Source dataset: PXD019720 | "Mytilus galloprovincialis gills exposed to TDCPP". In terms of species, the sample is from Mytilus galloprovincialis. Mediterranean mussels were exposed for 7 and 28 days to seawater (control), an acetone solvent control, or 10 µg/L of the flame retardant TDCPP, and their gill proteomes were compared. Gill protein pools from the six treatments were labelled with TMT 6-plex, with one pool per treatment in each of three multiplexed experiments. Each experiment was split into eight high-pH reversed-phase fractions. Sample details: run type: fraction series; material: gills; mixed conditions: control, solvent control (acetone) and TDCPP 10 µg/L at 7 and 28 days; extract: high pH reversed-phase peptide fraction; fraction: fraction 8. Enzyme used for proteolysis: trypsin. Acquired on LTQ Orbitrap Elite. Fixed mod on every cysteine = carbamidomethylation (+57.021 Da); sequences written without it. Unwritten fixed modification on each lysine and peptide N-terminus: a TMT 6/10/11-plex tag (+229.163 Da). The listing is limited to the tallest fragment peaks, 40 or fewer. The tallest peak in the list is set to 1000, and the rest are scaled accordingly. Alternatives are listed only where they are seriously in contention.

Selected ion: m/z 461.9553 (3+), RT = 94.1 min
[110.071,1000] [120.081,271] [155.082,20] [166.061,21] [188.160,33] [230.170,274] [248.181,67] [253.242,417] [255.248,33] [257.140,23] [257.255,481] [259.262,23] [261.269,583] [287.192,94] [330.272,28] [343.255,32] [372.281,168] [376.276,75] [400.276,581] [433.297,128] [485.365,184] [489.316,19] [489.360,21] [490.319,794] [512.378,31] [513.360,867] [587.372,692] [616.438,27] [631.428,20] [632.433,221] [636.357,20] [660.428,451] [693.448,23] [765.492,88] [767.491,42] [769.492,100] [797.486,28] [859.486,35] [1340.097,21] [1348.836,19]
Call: GLIFHPGGK
Reliability: very high, 99%
Monoisotopic mass: 1382.8440 Da | Precursor mass error: +0.1 ppm | Bond coverage: 8 of 8 | Precursor neutral mass: 1382.844 Da | Order taken from the database: none
Peak identities:
mz,ion
110.071,immonium H
120.081,immonium F
155.082,int(PG)
230.170,whole tag
287.192,b1
372.281,a2
376.276,y1
400.276,b2
433.297,y2
485.365,a3
490.319,y3
513.360,b3
587.372,y4
632.433,a4
660.428,b4
769.492,a5
797.486,b5